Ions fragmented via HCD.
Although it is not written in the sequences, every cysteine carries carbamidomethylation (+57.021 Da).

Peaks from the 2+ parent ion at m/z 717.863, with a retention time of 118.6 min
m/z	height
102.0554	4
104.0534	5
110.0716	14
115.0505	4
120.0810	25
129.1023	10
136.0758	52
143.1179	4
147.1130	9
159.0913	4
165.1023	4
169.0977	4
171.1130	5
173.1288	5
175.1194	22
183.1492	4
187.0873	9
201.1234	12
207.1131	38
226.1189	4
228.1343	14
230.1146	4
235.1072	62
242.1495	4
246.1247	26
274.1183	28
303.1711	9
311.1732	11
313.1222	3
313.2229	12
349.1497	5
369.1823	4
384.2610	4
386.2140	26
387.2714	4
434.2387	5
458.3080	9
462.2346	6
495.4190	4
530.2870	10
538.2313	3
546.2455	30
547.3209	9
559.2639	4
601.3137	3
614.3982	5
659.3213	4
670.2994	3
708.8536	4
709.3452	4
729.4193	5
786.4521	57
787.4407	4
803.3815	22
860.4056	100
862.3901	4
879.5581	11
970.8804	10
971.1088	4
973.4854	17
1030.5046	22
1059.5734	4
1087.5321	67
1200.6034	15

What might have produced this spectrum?
YALGGLGSGICPNR, 0.99

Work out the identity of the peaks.
860.4056	y8
1087.5321	y11
235.1072	b2
136.0758	immonium Y
207.1131	a2
546.2455	y4
386.2140	y3
1030.5046	y10
175.1194	y1
803.3815	y7
973.4854	y9
1200.6034	y12
228.1343	internal LGG
462.2346	b5
434.2387	a5
171.1130	internal LG
708.8536	precursor-18(2+)
242.1495	internal ALG
709.3452	precursor-17(2+)
143.1179	internal LG-28
115.0505	internal GG
369.1823	y3-17
659.3213	y5